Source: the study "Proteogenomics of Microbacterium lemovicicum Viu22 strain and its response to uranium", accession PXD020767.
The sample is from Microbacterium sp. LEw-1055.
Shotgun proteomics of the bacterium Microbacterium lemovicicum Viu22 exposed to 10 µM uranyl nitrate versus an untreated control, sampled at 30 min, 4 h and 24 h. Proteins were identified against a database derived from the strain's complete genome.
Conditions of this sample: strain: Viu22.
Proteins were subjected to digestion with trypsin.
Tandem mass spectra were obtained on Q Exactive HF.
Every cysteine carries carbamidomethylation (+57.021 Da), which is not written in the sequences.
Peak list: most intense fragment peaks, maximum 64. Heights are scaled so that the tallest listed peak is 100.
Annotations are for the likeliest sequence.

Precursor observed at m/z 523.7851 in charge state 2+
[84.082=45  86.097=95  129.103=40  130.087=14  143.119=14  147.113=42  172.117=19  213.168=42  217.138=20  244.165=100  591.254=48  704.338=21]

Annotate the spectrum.
m/z 147.113: y1 +K
m/z 244.165: y2 +P
m/z 591.254: b5
m/z 704.338: b6 +L
m/z 129.103: y1-H2O
m/z 130.087: y1-NH3
m/z 84.082: Imm-K-NH3
m/z 86.097: Imm-L/I

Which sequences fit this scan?
RFGDDLVPK (prob. 0.99)

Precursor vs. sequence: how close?
The error is 0.0 ppm relative to the theoretical m/z of 523.7851.